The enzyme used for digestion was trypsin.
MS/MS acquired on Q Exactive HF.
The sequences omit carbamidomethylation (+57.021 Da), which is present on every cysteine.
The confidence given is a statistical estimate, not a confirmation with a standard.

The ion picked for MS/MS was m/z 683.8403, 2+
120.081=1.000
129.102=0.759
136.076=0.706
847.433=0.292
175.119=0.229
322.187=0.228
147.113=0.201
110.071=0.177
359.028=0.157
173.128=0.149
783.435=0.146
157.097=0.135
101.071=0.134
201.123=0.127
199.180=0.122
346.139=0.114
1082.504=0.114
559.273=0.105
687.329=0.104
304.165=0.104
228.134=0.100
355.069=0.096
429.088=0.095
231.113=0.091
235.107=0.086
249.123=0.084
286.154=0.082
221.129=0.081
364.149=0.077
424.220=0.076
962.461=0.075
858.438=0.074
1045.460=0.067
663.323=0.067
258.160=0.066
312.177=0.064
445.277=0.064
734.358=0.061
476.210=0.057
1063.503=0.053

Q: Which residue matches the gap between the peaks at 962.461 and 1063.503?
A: The gap amounts to 101.042; the matching residue is threonine (T) at residue mass 101.048.

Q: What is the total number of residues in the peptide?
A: 13 residues in total.

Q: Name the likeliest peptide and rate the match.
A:
1. GVFTDPASM[+15.9949]LQGK, probability 99%

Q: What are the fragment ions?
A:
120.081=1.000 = imm(F)
129.102=0.759 = a2
136.076=0.706 = unassigned
847.433=0.292 = y8
175.119=0.229 = unassigned
322.187=0.228 = unassigned
147.113=0.201 = y1
110.071=0.177 = unassigned
359.028=0.157 = unassigned
173.128=0.149 = unassigned
783.435=0.146 = y8-CH4SO
157.097=0.135 = b2
101.071=0.134 = imm(Q)
201.123=0.127 = unassigned
199.180=0.122 = unassigned
346.139=0.114 = internal FTD-H2O
1082.504=0.114 = unassigned
559.273=0.105 = unassigned
687.329=0.104 = unassigned
304.165=0.104 = b3
228.134=0.100 = unassigned
355.069=0.096 = unassigned
429.088=0.095 = unassigned
231.113=0.091 = internal FT-H2O
235.107=0.086 = unassigned
249.123=0.084 = internal FT
286.154=0.082 = b3-H2O
221.129=0.081 = internal FT-CO
364.149=0.077 = internal FTD
424.220=0.076 = y8++
962.461=0.075 = y9
858.438=0.074 = unassigned
1045.460=0.067 = unassigned
663.323=0.067 = unassigned
258.160=0.066 = unassigned
312.177=0.064 = unassigned
445.277=0.064 = y4
734.358=0.061 = unassigned
476.210=0.057 = unassigned
1063.503=0.053 = y10